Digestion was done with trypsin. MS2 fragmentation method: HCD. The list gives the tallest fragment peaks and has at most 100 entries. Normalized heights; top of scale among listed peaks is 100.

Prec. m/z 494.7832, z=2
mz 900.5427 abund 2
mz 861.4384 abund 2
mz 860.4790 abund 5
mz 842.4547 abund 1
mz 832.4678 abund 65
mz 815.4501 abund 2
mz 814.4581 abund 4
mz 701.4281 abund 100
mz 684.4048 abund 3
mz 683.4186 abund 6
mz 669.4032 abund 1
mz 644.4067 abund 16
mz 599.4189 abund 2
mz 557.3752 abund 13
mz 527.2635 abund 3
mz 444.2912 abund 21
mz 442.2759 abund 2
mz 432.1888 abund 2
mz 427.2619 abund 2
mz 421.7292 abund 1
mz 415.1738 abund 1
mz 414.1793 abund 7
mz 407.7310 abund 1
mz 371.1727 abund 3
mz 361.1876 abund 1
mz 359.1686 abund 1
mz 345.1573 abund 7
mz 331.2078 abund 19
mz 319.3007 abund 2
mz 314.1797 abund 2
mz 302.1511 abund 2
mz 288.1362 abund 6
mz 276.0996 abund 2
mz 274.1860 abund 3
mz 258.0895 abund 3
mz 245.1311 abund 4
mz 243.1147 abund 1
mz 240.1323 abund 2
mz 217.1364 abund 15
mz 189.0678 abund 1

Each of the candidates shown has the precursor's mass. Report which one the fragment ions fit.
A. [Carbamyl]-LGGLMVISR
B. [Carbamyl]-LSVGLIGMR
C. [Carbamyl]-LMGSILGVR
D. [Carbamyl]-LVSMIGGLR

It is C, [Carbamyl]-LMGSILGVR. b and y ions with a match: 2 for A, 3 for B, 10 for C and 2 for D.

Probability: 99%
Matched peaks:
m/z 701.4281: y7+
m/z 832.4678: y8+
m/z 444.2912: y4+
m/z 331.2078: y3+
m/z 644.4067: y6+
m/z 557.3752: y5+
m/z 414.1793: b4-H2O+
m/z 345.1573: b3+
m/z 288.1362: b2+
m/z 683.4186: y7-H2O+
m/z 274.1860: y2+
m/z 527.2635: b5-H2O+
m/z 258.0895: internal-MGS-H2O
m/z 684.4048: y7-NH3+
m/z 427.2619: y4-NH3+
m/z 432.1888: b4+
m/z 314.1797: y3-NH3+
m/z 276.0996: internal-MGS
m/z 189.0678: internal-MG
m/z 407.7310: y8-H2O++